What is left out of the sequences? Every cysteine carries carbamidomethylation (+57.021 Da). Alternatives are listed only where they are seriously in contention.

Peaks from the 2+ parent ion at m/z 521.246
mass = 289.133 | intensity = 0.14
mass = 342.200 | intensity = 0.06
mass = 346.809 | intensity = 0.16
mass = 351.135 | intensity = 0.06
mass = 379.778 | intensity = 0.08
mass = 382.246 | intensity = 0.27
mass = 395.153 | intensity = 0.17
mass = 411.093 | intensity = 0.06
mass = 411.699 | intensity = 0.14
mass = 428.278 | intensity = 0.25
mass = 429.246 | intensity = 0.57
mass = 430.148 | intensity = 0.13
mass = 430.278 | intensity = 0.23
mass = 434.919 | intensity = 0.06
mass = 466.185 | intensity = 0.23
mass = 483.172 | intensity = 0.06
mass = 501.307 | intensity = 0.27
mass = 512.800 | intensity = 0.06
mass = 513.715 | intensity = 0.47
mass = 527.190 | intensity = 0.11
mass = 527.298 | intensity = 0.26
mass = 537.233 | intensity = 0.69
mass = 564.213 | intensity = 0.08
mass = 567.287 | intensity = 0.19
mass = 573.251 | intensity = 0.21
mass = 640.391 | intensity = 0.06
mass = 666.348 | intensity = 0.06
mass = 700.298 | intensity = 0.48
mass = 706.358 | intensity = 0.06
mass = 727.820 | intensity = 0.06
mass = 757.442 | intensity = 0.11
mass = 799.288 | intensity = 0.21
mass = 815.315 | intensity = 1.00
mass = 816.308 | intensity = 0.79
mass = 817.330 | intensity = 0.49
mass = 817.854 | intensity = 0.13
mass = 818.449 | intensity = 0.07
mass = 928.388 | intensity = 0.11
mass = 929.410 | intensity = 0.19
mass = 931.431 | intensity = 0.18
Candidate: LIDYACMR (very strong)
Molecular formula: C44H72N12O13S2 | Calculated mass: 1040.4783 Da | Share of listed intensity explained: 30% | Backbone bonds with an ion: 5 of 7 | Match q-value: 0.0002 | Observed mass: 1040.477 Da | Order taken from the database: C6-R8
Peak assignments:
mass = 289.133 | intensity = 0.14 | annotation = y2-NH3
mass = 342.200 | intensity = 0.06 | annotation = b3
mass = 346.809 | intensity = 0.16 | annotation = none
mass = 351.135 | intensity = 0.06 | annotation = none
mass = 379.778 | intensity = 0.08 | annotation = none
mass = 382.246 | intensity = 0.27 | annotation = none
mass = 395.153 | intensity = 0.17 | annotation = none
mass = 411.093 | intensity = 0.06 | annotation = none
mass = 411.699 | intensity = 0.14 | annotation = none
mass = 428.278 | intensity = 0.25 | annotation = none
mass = 429.246 | intensity = 0.57 | annotation = none
mass = 430.148 | intensity = 0.13 | annotation = none
mass = 430.278 | intensity = 0.23 | annotation = none
mass = 434.919 | intensity = 0.06 | annotation = none
mass = 466.185 | intensity = 0.23 | annotation = y3
mass = 483.172 | intensity = 0.06 | annotation = none
mass = 501.307 | intensity = 0.27 | annotation = none
mass = 512.800 | intensity = 0.06 | annotation = none
mass = 513.715 | intensity = 0.47 | annotation = none
mass = 527.190 | intensity = 0.11 | annotation = none
mass = 527.298 | intensity = 0.26 | annotation = none
mass = 537.233 | intensity = 0.69 | annotation = y4
mass = 564.213 | intensity = 0.08 | annotation = none
mass = 567.287 | intensity = 0.19 | annotation = none
mass = 573.251 | intensity = 0.21 | annotation = none
mass = 640.391 | intensity = 0.06 | annotation = none
mass = 666.348 | intensity = 0.06 | annotation = none
mass = 700.298 | intensity = 0.48 | annotation = y5
mass = 706.358 | intensity = 0.06 | annotation = none
mass = 727.820 | intensity = 0.06 | annotation = none
mass = 757.442 | intensity = 0.11 | annotation = none
mass = 799.288 | intensity = 0.21 | annotation = none
mass = 815.315 | intensity = 1.00 | annotation = y6
mass = 816.308 | intensity = 0.79 | annotation = none
mass = 817.330 | intensity = 0.49 | annotation = none
mass = 817.854 | intensity = 0.13 | annotation = none
mass = 818.449 | intensity = 0.07 | annotation = none
mass = 928.388 | intensity = 0.11 | annotation = y7
mass = 929.410 | intensity = 0.19 | annotation = none
mass = 931.431 | intensity = 0.18 | annotation = none

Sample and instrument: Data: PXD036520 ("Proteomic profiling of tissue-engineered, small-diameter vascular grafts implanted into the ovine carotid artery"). The material is from Ovis aries. Proteolysis: trypsin. Data were collected on timsTOF Pro.